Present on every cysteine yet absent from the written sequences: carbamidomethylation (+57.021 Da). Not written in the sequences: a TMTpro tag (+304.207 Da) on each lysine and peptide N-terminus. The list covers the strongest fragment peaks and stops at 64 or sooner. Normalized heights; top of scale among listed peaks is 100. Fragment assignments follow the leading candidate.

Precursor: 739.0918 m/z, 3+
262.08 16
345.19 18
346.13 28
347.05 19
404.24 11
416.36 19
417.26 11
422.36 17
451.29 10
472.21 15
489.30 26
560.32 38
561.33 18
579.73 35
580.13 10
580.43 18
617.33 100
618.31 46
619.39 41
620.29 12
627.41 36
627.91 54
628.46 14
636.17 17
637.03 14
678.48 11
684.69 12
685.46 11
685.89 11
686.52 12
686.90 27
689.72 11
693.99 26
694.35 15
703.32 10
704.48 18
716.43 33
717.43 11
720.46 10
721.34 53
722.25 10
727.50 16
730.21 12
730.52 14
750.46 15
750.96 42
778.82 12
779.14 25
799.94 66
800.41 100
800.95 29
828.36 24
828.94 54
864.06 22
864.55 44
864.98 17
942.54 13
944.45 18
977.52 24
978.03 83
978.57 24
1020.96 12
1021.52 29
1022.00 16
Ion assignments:
| m/z | ion |
|---|---|
| 262.08 | y2 |
| 404.24 | b1 |
| 489.30 | y4 |
| 560.32 | y5 |
| 561.33 | y5+i |
| 579.73 | y11²⁺ or b9²⁺ |
| 617.33 | y6 |
| 618.31 | y6+i |
| 627.41 | b10-H2O²⁺ |
| 686.90 | y13²⁺ |
| 693.99 | b11²⁺ |
| 716.43 | y7 |
| 717.43 | y7+i |
| 730.52 | b5 |
| 750.46 | b12²⁺ |
| 779.14 | y15²⁺ |
| 800.41 | b13²⁺ |
| 828.94 | b14²⁺ |
| 864.06 | b15²⁺ |
| 942.54 | b7 |
| 944.45 | y9 |
| 978.03 | b17²⁺ |
Best match: VSPAALVDTLDLVGAQVSR, 0.99
Mods: only the fixed ones
Monoisotopic mass: 2214.2544 Da
Precursor error: -0.4 ppm
Protein match: Mycothiol-dependent maleylpyruvate isomerase metal-binding domain-containing protein (KY5_2184, A0A291Q6G9)
Taxon: Streptomyces formicae
Residues whose order the peaks leave open: S2-A4, D8-L10, Q16-V17, S18-R19

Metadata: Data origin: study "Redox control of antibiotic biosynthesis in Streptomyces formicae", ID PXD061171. Derived from Streptomyces formicae. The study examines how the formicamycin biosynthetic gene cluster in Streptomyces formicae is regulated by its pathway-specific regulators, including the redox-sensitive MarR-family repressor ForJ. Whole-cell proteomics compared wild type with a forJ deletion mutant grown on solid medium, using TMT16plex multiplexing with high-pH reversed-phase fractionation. Experimental condition: material: whole-cell biomass; medium: SFM agar; time: 5 days growth. The proteins were cleaved with trypsin. For these measurements the instrument was Orbitrap Eclipse and fragmentation was done by CID. Fragments were measured at unit resolution, so match them within 0.5 m/z.